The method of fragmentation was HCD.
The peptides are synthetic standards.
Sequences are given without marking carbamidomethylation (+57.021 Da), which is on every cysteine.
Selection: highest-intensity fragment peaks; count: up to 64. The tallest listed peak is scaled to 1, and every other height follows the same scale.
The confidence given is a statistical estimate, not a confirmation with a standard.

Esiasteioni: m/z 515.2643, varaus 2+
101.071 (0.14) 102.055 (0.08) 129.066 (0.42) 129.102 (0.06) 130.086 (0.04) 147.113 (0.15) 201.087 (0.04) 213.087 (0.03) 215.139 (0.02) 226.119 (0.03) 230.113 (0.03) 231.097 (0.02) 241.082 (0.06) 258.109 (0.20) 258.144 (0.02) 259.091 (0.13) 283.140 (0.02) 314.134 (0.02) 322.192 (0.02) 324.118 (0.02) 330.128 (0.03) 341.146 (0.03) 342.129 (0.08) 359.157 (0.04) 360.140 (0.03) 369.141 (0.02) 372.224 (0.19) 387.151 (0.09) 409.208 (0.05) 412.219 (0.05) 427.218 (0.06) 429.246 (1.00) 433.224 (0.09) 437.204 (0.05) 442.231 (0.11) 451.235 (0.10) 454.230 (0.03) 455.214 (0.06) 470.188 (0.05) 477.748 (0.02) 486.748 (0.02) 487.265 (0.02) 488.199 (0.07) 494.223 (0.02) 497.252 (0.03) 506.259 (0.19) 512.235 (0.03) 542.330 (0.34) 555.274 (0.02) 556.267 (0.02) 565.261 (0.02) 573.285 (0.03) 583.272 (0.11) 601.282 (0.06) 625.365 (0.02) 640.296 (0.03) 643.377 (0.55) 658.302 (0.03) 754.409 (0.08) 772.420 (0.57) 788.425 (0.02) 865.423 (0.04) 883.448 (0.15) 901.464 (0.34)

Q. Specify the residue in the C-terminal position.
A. Lysine, written K.

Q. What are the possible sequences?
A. GAEETLGPQK (confidence 0.99)

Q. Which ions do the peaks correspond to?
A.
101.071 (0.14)[a2] 102.055 (0.08)[Imm-E] 129.066 (0.42)[b2] 129.102 (0.06)[y1-H2O] 130.086 (0.04)[y1-NH3] 147.113 (0.15)[y1] 201.087 (0.04)[AE internal] 213.087 (0.03)[ET-H2O internal] 215.139 (0.02)[TL internal] 226.119 (0.03)[PQ internal] 230.113 (0.03)[a3] 231.097 (0.02)[ET internal] 241.082 (0.06)[EE-H2O internal] 258.109 (0.20)[b3] 258.144 (0.02)[y2-NH3] 259.091 (0.13)[EE internal] 283.140 (0.02)[GPQ internal] 314.134 (0.02)[n/a] 322.192 (0.02)[y6++] 324.118 (0.02)[n/a] 330.128 (0.03)[AEE internal] 341.146 (0.03)[n/a] 342.129 (0.08)[EET-H2O internal] 359.157 (0.04)[a4] 360.140 (0.03)[EET internal] 369.141 (0.02)[b4-H2O] 372.224 (0.19)[y3] 387.151 (0.09)[b4] 409.208 (0.05)[n/a] 412.219 (0.05)[y4-NH3] 427.218 (0.06)[n/a] 429.246 (1.00)[y4] 433.224 (0.09)[n/a] 437.204 (0.05)[n/a] 442.231 (0.11)[y8-H2O++] 451.235 (0.10)[y8++] 454.230 (0.03)[n/a] 455.214 (0.06)[n/a] 470.188 (0.05)[b5-H2O] 477.748 (0.02)[y9-H2O++] 486.748 (0.02)[y9++] 487.265 (0.02)[n/a] 488.199 (0.07)[b5] 494.223 (0.02)[n/a] 497.252 (0.03)[n/a] 506.259 (0.19)[prec-H2O++] 512.235 (0.03)[n/a] 542.330 (0.34)[y5] 555.274 (0.02)[n/a] 556.267 (0.02)[n/a] 565.261 (0.02)[n/a] 573.285 (0.03)[a6] 583.272 (0.11)[b6-H2O] 601.282 (0.06)[b6] 625.365 (0.02)[y6-H2O] 640.296 (0.03)[b7-H2O] 643.377 (0.55)[y6] 658.302 (0.03)[b7] 754.409 (0.08)[y7-H2O] 772.420 (0.57)[y7] 788.425 (0.02)[n/a] 865.423 (0.04)[n/a] 883.448 (0.15)[y8-H2O] 901.464 (0.34)[y8]

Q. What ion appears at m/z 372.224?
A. It is y3 at m/z 372.224: the last 3 residues (PQK), charge 1+.

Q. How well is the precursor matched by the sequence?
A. Calc. m/z 515.2642, error +0.2 ppm.

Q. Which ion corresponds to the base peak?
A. The ion observed at m/z 429.246 is y4. It represents the last 4 residues (GPQK), charge 1+.

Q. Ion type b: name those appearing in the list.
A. b2, b3, b4, b5, b6 and b7.